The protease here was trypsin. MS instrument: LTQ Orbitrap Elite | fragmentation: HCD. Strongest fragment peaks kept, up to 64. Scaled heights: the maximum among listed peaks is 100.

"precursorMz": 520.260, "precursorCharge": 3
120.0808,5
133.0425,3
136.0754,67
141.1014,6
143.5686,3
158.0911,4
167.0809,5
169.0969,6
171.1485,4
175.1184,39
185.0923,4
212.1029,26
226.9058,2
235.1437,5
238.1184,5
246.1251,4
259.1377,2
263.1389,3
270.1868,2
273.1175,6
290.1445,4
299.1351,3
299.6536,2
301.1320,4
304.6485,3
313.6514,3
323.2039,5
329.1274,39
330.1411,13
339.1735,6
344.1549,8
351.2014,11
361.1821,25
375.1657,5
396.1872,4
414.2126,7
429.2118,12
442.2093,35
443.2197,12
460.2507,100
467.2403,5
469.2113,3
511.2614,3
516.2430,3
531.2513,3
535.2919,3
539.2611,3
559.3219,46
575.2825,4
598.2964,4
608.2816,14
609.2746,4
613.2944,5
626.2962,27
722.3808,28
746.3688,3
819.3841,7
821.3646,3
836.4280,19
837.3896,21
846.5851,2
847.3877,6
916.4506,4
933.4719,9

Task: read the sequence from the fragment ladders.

Given a precursor m/z of 520.260 and a charge of 3+, the neutral mass equals 1557.758 Da.

y-ion series, C-terminus onward, starting at 19.018 (water plus a proton):
y1 175.1184: +156.1006 = R
y2 290.1445: +115.0261 = D
y3 361.1821: +71.0376 = A
y4 460.2507: +99.0686 = V
y5 559.3219: +99.0712 = V
y6 722.3808: +163.0589 = Y
y7 836.4280: +114.0472 = N
y8 933.4719: +97.0439 = P
Going from the last y ion to the whole peptide (MH+): 625.29 = a gap, not read here

b ladder as read from the N-terminus, with a proton (1.007) as the base:
b2 169.0969: +168.0896 = a gap that fits A + P (order open)
b3 329.1274: +160.0305 = C(+57.02)
b4 442.2093: +113.0819 = L/I
b5 539.2611: +97.0518 = P
b6 626.2962: +87.0351 = S
b8 837.3896: +211.0934 = a gap that fits N + P (order open)

Result: (168.0896 Da)C(+57.02)LPSPNYVVADR, incomplete where a mass is shown. Leu and Ile weigh the same, so both are written L.

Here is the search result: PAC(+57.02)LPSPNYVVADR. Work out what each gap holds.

168.0896 Da is PA, whose residues add up to 168.090.
Peptide mass: 1557.761 Da (calculated).

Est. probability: 0.99
Annotated peaks: C(cam) immonium 133.04 | Y immonium 136.08 | a2 141.10 | y1-NH3 158.09 | int(PS-H2O) 167.08 | b2 169.10 | y1 175.12 | int(PS) 185.09 | int(PN) 212.10 | int(YV-CO) 235.14 | int(YV) 263.14 | y2-NH3 273.12 | y2 290.14 | int(SPN) 299.14 | a3 301.13 | b3 329.13 | y3-NH3 344.15 | y3 361.18 | int(PNY) 375.17 | int(PSPN) 396.19 | a4 414.21 | b4 442.21 | y4-NH3 443.22 | y4 460.25 | y8 2+ 467.24 | b5 539.26 | y5 559.32 | a6 598.30 | b6-H2O 608.28 | b6 626.30 | y6 722.38 | b8-H2O 819.38 | y7 836.43 | b8 837.39 | y8-NH3 916.45 | y8 933.47